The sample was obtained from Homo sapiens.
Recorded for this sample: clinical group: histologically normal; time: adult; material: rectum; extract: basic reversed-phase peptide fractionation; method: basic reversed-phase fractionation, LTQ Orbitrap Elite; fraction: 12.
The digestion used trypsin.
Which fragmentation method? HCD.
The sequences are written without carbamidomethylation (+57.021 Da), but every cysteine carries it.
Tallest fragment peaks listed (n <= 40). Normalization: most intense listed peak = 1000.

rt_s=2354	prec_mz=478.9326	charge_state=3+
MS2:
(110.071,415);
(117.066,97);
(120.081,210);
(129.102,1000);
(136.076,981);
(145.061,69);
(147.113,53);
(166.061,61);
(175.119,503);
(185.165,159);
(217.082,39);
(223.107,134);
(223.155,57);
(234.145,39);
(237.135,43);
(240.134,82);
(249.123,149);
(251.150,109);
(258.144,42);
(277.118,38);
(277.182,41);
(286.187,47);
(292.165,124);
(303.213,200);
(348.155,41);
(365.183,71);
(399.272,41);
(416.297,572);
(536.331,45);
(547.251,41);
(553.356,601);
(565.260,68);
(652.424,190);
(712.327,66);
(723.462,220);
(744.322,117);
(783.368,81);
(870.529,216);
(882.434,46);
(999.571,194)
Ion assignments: y1 +R = 175.119; y2 +K = 303.213; y3 +L = 416.297; y4 +H = 553.356; y4^2 = 277.182; y5 +V = 652.424; y6 +A = 723.462; y7 +F = 870.529; y8 +E = 999.571; b2 +GS = 145.061; b5 +YKE = 565.260; b6 +F = 712.327; b7 +A = 783.368; b8 +V = 882.434; y2-17 = 286.187; y3-17 = 399.272; y4-17 = 536.331; b5-18 = 547.251; b6-17^2 = 348.155; a2 = 117.066; HL-28 internal = 223.155; VH internal = 237.135; KE-18 internal = 240.134; EF-28 internal = 249.123; HL internal = 251.150; KE internal = 258.144; EF internal = 277.118; YK internal = 292.165; imm(H) = 110.071; imm(F) = 120.081; imm(Y) = 136.076
Possible sequences: {"GSYKEFAVHLKR": 0.99}
PTMs: none
Mass error: -1.4 ppm
Share of listed intensity explained: 77%
Cleavages seen: 9 of 11
Source protein: Mucin-2 (MUC2, Q02817)
Protein positions: 69-80
Species: Homo sapiens
Order not shown by the fragments: G1-S2, Y3-K4